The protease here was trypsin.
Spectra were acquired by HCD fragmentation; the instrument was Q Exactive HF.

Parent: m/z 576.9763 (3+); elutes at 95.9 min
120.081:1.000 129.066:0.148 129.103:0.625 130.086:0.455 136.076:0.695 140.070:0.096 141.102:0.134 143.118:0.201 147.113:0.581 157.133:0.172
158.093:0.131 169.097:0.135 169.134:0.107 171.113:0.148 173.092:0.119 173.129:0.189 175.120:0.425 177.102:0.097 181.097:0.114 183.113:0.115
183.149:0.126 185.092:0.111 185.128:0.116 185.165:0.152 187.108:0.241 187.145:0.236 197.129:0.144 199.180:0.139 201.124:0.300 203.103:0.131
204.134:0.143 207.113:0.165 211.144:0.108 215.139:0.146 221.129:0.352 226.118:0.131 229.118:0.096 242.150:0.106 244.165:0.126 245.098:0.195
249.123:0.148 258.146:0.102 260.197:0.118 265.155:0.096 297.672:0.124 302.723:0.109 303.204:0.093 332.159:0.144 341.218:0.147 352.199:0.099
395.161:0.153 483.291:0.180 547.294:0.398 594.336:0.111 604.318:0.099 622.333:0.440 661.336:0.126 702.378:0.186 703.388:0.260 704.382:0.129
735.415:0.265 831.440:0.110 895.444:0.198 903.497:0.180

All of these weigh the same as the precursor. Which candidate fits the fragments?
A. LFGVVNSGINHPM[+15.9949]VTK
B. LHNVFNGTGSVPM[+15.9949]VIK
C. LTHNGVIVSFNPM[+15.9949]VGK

Answer: C

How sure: 99%
What each peak is:
Imm-F 120.08
y1-H2O 129.10
y1 147.11
y1-NH3 130.09
b6 622.33
y5 547.29
b7 735.42
y2-NH3 187.11
a2 187.15
y8 895.44
y5-CH4SO 483.29
b2 215.14
b2-H2O 197.13
y2 204.13
y6 661.34
a6 594.34
y8-CH4SO 831.44
b3 352.20
b6-H2O 604.32
y3 303.20